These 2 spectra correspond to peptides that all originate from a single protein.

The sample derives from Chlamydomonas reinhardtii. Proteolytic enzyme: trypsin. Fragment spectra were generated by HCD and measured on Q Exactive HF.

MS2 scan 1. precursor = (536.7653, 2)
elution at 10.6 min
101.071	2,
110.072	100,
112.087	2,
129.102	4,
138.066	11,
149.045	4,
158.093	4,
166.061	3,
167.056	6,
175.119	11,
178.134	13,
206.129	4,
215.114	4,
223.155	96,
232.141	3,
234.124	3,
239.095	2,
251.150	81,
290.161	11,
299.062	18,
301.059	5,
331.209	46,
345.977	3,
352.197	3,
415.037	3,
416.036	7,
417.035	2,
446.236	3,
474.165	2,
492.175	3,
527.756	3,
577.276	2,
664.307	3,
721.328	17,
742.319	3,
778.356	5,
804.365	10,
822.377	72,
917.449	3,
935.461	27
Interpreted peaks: {"y1": 175.12, "y2": 232.14, "y3": 331.21, "y4": 446.24, "y5": 577.28, "y6": 664.31, "y7": 721.33, "y8": 822.38, "y9": 935.46, "b2": 251.15, "b3": 352.20, "b7": 742.32, "y1-NH3": 158.09, "y2-NH3": 215.11, "y8-H2O": 804.37, "y9-H2O": 917.45, "a2": 223.16, "parent-H2O++": 527.76, "imm(H)": 110.07, "imm(R-NH3)": 112.09}
ID: HLTGSMDVGR (high, 99%)

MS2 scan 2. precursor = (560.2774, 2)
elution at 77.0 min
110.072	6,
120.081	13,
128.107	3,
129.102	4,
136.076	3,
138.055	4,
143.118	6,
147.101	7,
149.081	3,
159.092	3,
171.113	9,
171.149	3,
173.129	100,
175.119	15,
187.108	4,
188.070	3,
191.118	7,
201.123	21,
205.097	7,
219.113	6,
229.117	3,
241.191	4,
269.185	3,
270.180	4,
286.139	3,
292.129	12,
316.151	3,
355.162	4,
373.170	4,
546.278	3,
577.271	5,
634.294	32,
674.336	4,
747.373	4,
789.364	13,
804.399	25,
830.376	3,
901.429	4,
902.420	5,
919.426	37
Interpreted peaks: {"y1": 175.12, "y4": 577.27, "y5": 634.29, "y6": 747.37, "y7": 804.40, "y8": 919.43, "b2": 201.12, "b3": 316.15, "b4": 373.17, "b4-H2O": 355.16, "a2": 173.13, "internal GL-CO": 143.12, "internal GL": 171.11, "internal LN(+0.98)": 229.12, "internal LN(+0.98)G": 286.14, "imm(W)": 159.09}
ID: SLN(+0.98)GLGSWER (high, 99%)

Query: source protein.
Uncharacterized protein (CHLRE_08g375050v5, A8IZF3).

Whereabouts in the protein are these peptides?
SLNGLGSWER (243-252), HLTGSMDVGR (256-265).

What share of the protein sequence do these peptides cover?
20 of its 287 residues (7%).